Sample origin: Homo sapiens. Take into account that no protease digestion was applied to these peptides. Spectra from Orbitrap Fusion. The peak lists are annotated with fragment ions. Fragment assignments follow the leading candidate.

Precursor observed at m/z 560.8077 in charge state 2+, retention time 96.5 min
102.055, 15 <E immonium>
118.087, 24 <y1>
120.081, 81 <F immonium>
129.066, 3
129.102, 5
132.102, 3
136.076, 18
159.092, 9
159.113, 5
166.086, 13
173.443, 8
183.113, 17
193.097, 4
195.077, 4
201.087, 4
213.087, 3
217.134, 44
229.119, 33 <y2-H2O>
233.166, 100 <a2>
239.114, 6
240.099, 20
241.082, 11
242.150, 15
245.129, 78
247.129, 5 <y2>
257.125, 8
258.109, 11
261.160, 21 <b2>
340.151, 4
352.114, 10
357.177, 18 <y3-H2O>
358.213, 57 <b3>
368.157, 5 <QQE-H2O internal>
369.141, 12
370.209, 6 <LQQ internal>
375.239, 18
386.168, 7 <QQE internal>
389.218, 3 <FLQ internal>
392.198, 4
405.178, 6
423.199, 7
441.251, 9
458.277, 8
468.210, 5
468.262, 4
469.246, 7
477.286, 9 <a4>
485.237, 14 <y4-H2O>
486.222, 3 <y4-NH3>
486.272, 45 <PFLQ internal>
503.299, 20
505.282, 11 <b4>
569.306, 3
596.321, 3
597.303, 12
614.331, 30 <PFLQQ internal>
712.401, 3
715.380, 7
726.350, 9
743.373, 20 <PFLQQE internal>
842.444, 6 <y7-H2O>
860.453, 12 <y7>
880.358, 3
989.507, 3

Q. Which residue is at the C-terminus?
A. Valine, written V.

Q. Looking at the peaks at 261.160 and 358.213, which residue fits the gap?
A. A difference of 97.053 is observed; it matches proline (P), residue mass 97.053.

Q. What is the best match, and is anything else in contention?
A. {"FIPFLQQEV": "99%"}

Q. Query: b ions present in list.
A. b2, b3 and b4.

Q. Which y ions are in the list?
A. y1, y2 and y7.